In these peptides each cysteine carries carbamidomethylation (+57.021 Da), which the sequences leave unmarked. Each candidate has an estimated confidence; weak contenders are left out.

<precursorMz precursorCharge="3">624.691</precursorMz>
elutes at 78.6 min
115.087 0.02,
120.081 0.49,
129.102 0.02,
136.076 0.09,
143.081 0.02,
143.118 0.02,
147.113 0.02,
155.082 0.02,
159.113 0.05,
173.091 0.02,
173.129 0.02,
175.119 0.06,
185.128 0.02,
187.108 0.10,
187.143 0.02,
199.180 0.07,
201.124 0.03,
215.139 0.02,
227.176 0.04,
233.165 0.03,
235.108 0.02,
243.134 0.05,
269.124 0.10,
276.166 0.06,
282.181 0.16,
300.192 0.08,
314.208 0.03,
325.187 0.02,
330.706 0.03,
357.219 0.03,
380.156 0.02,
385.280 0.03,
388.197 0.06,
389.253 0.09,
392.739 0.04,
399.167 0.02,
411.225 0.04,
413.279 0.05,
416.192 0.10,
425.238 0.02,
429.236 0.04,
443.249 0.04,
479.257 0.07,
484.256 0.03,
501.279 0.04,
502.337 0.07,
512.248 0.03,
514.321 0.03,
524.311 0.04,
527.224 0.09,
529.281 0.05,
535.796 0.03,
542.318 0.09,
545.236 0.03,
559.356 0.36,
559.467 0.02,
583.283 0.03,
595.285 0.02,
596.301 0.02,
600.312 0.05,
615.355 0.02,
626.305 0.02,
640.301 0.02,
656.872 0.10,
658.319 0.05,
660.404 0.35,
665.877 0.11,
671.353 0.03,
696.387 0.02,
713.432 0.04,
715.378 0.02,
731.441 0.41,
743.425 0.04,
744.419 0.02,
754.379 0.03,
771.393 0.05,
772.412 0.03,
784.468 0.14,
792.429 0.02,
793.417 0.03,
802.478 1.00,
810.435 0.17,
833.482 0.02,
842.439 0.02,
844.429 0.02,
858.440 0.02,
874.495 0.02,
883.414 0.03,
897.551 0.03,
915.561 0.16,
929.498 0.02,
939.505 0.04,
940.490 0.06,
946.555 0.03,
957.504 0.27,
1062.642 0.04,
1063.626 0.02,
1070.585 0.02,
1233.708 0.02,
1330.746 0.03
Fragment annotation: 175.119 y1 | 276.166 y2 | 389.253 y3 | 502.337 y4 | 559.356 y5 | 660.404 y6 | 330.706 y6²⁺ | 731.441 y7 | 802.478 y8 | 915.561 y9 | 1330.746 y13 | 665.877 y13²⁺ | 187.108 b2 | 300.192 b3 | 413.279 b4 | 542.318 b5 | 696.387 b7 | 810.435 b8 | 957.504 b9 | 1070.585 b10 | 713.432 y7-H2O | 357.219 y7-H2O²⁺ | 784.468 y8-H2O | 392.739 y8-H2O²⁺ | 897.551 y9-H2O | 656.872 y13-H2O²⁺ | 282.181 b3-H2O | 524.311 b5-H2O | 792.429 b8-H2O | 793.417 b8-NH3 | 159.113 a2 | 385.280 a4 | 514.321 a5 | 115.087 internal AA-CO | 143.081 internal AA | 155.082 internal PG | 173.091 internal AT | 173.129 internal SI-CO | 185.128 internal IA | 187.143 internal LT-CO | 199.180 internal II-CO | 201.124 internal SI | 215.139 internal LT | 227.176 internal II | 243.134 internal IE | 269.124 internal PGN | 314.208 internal SII | 416.192 internal PGNF | 443.249 internal SIIE | 529.281 internal PGNFI | 600.312 internal PGNFIA | 120.081 immonium F
Rank 1: VSIIEPGNFIAATGILTR
Conf.: 99%
Share of listed intensity explained: 79% | Backbone bonds with an ion: 15 of 17 | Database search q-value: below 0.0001 | Neutral mass: 1871.051 Da | Residues the ladder does not order: V1-S2, P6-G7

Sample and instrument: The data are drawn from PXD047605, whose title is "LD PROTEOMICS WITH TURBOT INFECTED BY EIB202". The biological source of the sample is Scophthalmus maximus. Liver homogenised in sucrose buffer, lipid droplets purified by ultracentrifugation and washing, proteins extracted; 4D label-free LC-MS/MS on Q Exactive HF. Recorded for this sample: material: liver lipid droplets; time: 48 hours post-injection; treatment: PBS injection (control). Protease: trypsin. Acquisition details: instrument Q Exactive HF, fragmentation HCD.